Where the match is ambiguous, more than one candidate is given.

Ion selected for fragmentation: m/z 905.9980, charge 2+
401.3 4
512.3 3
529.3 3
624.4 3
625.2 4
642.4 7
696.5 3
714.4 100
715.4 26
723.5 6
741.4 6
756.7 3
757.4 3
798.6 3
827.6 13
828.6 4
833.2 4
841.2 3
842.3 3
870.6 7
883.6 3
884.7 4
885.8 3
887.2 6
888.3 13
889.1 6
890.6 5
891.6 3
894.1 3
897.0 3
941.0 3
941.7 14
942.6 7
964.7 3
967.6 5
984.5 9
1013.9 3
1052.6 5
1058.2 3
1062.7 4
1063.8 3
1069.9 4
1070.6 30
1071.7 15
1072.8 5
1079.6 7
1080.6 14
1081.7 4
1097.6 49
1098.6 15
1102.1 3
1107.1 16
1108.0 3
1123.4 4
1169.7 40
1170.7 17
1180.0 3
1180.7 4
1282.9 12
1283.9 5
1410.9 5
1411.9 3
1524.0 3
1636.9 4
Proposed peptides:
#1 IGETQIVENIPTDIIR 99%
Monoisotopic mass: 1809.9836 Da; Precursor error: -1.2 ppm; Matched intensity: 76%; Bonds covered: 8 of 15
Fragment annotation:
401.3 4 unknown
512.3 3 b5-NH3
529.3 3 b5
624.4 3 b6-H2O
625.2 4 unknown
642.4 7 b6
696.5 3 y6-H2O
714.4 100 y6
715.4 26 y6 M+1
723.5 6 b7-H2O
741.4 6 b7
756.7 3 y13^2
757.4 3 unknown
798.6 3 unknown
827.6 13 y7
828.6 4 y7 M+1
833.2 4 unknown
841.2 3 unknown
842.3 3 unknown
870.6 7 b8
883.6 3 unknown
884.7 4 unknown
885.8 3 unknown
887.2 6 unknown
888.3 13 unknown
889.1 6 unknown
890.6 5 unknown
891.6 3 unknown
894.1 3 unknown
897.0 3 unknown
941.0 3 unknown
941.7 14 y8
942.6 7 y8 M+1
964.7 3 unknown
967.6 5 b9-NH3
984.5 9 b9
1013.9 3 unknown
1052.6 5 y9-H2O
1058.2 3 unknown
1062.7 4 unknown
1063.8 3 unknown
1069.9 4 unknown
1070.6 30 y9
1071.7 15 y9 M+1
1072.8 5 unknown
1079.6 7 b10-H2O
1080.6 14 b10-NH3
1081.7 4 b10-NH3 M+1
1097.6 49 b10
1098.6 15 b10 M+1
1102.1 3 unknown
1107.1 16 unknown
1108.0 3 unknown
1123.4 4 unknown
1169.7 40 y10
1170.7 17 y10 M+1
1180.0 3 unknown
1180.7 4 unknown
1282.9 12 y11
1283.9 5 y11 M+1
1410.9 5 unknown
1411.9 3 unknown
1524.0 3 unknown
1636.9 4 b15

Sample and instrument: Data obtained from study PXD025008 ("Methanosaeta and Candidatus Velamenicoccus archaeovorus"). Recorded for this sample: run type: fraction series; organism: Methanosaeta and Candidatus Velamenicoccus archaeovorus (enrichment culture); material: cells; medium: methanogenic medium with limonene as carbon source; extract: 10 000 S pellet (10kS cells); fraction: gel slice 01. Digestion: trypsin. Acquisition details: instrument LTQ Orbitrap Velos, fragmentation CID. Fragment tolerance: 0.5 m/z.